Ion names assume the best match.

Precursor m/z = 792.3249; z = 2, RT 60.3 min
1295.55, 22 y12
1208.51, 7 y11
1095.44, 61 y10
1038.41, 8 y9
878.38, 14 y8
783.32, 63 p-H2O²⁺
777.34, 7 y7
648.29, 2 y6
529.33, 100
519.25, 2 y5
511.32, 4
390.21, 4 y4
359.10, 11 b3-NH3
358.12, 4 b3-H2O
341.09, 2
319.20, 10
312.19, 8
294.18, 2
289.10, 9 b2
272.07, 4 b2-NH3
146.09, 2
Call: QC[Carbamidomethyl]SIGC[Carbamidomethyl]TEEEASGR
Probability: 0.99
Mods: carbamidomethylation on C2 and carbamidomethylation on C6
Explained intensity: 63%
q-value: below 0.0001
Precursor neutral mass: 1582.635 Da
Residues the ladder does not order: Q1-C2, A11-R14

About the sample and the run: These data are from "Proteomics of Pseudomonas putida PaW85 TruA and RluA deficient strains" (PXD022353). Sample from Pseudomonas putida KT2440. Sample details: strain: PaW85 (KT2440 isogenic); material: whole cells; genotype: rluA deletion; medium: M9 glucose + casamino acids; time: mid-log phase. Digested with trypsin. Recorded on LTQ Orbitrap XL.